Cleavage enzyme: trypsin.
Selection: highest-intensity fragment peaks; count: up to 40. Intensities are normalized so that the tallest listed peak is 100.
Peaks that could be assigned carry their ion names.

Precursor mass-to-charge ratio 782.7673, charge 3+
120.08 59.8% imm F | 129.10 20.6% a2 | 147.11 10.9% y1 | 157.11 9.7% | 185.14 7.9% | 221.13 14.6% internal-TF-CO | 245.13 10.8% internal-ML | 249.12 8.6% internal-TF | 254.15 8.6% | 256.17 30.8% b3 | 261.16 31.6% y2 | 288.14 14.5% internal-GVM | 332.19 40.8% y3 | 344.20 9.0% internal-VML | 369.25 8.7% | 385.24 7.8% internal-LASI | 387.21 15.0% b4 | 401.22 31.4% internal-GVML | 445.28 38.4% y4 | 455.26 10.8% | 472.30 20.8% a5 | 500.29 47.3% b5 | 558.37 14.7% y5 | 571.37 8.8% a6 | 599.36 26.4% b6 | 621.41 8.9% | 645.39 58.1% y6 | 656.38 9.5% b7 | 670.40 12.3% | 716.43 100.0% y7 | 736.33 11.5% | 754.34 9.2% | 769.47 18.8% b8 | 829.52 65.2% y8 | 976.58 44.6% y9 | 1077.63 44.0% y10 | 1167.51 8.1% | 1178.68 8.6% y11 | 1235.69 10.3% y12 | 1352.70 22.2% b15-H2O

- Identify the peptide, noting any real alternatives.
  VGVMLVGLGGNNGTTFLASILANK
How sure: high

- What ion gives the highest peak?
  The peak at m/z 716.43 belongs to y7, i.e. the last 7 residues (ASILANK), charge 1+.